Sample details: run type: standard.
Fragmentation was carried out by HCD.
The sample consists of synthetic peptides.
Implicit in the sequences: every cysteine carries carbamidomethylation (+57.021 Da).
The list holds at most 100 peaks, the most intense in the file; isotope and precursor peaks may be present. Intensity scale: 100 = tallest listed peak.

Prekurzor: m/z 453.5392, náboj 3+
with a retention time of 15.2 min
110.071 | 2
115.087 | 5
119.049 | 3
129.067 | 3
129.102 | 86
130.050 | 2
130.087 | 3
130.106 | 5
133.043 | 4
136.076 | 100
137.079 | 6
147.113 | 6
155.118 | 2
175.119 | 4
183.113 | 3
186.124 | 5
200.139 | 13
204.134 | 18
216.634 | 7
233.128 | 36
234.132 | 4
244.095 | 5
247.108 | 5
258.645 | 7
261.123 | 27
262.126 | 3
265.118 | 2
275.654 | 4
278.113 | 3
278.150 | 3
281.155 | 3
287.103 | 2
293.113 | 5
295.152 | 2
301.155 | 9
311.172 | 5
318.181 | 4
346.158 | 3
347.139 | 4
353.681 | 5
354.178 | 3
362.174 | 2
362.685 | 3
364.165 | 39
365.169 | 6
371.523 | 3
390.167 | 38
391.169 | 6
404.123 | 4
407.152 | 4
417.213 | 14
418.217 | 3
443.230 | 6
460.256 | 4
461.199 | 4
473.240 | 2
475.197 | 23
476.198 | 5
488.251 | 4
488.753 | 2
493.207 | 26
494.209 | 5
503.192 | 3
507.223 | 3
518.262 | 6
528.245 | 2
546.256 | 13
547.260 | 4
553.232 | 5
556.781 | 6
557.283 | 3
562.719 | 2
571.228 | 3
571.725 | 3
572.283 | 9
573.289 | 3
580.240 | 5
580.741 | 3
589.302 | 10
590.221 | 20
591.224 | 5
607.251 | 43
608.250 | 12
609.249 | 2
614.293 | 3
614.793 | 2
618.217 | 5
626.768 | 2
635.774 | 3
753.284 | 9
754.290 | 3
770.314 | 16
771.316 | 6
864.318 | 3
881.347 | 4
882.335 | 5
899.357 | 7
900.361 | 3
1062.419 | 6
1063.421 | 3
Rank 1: AKPYEYNECGK - 99%
Observed mass: 1357.596 Da
Assignments:
- 129.102: y1-H2O
- 130.087: y1-NH3
- 130.106: y1-H2O isotope
- 133.043: imm C(cam)
- 136.076: imm Y
- 137.079: imm Y isotope
- 147.113: y1
- 183.113: b2-NH3
- 186.124: y2-H2O
- 200.139: b2
- 204.134: y2
- 233.128: internal-PY-CO
- 234.132: internal-PY-CO isotope
- 244.095: internal-NE
- 247.108: y4++
- 261.123: internal-PY
- 262.126: internal-PY isotope
- 265.118: internal-YE-CO
- 278.113: internal-YN
- 293.113: internal-YE
- 295.152: b5++
- 347.139: y3-NH3
- 364.165: y3
- 365.169: y3 isotope
- 390.167: internal-PYE
- 391.169: internal-PYE isotope
- 404.123: internal-NEC
- 443.230: b4-NH3
- 460.256: b4
- 475.197: y4-H2O
- 476.198: y4-H2O isotope
- 493.207: y4
- 494.209: y4 isotope
- 518.262: internal-KPYE
- 553.232: internal-PYEY
- 571.725: y9-NH3++
- 580.240: y9++
- 580.741: y9++ isotope
- 589.302: b5
- 590.221: y5-NH3
- 591.224: y5-NH3 isotope
- 607.251: y5
- 608.250: y5 isotope
- 609.249: y5 2nd isotope
- 635.774: y10-NH3++
- 753.284: y6-NH3
- 754.290: y6-NH3 isotope
- 770.314: y6
- 771.316: y6 isotope
- 881.347: y7-H2O
- 882.335: y7-NH3
- 899.357: y7
- 900.361: y7 isotope
- 1062.419: y8
- 1063.421: y8 isotope